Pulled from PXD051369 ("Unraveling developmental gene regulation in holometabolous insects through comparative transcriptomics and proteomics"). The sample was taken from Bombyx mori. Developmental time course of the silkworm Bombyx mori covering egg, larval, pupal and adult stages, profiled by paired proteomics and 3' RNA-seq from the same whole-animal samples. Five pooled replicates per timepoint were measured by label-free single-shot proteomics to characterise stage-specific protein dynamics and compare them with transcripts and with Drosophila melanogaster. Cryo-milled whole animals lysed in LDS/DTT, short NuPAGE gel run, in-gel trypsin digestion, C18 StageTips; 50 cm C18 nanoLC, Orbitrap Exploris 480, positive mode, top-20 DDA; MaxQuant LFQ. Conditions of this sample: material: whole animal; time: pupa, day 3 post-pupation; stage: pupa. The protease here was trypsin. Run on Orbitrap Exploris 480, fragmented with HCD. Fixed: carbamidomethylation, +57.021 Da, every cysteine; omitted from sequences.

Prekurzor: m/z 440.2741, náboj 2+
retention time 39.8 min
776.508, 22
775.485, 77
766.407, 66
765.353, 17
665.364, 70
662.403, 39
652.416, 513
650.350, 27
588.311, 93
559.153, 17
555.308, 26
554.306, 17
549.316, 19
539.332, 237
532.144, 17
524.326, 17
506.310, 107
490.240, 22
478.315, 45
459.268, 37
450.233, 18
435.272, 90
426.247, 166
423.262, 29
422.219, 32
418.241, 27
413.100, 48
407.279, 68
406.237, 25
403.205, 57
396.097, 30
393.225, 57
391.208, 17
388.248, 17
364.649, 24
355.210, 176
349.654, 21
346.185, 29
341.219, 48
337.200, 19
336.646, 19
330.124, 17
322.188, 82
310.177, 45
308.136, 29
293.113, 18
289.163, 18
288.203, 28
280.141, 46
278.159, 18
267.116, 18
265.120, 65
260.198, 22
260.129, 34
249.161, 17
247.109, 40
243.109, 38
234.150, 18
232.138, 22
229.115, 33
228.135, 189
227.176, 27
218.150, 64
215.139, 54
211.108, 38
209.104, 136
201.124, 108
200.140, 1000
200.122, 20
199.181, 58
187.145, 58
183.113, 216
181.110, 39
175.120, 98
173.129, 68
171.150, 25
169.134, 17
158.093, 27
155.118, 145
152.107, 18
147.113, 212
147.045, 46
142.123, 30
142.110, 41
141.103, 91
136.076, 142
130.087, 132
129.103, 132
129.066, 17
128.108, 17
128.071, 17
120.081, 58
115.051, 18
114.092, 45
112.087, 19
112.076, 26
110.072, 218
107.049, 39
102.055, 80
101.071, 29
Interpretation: NLLLAHAK
Posterior probability: 50%
Lower-ranked matches: NLIIAHAK, probability 50%
The I/L forms fit the peaks equally well.
Measured neutral mass: 878.534 Da
Explained peaks under the best match:
ion	m/z
immonium H	110.072
y1-H2O	129.103
y1-NH3	130.087
y1	147.113
internal-AH-CO	181.110
internal-LL-CO	199.181
a2	200.140
y2-NH3	201.124
internal-AH	209.104
b2-NH3	211.108
y2	218.150
internal-LL	227.176
b2	228.135
internal-AHA	280.141
internal-LAH	322.188
y3-H2O	337.200
b3	341.219
y3	355.210
internal-LAHA	393.225
y4	426.247
internal-LLAH	435.272
y5	539.332
y6	652.416
b6	662.403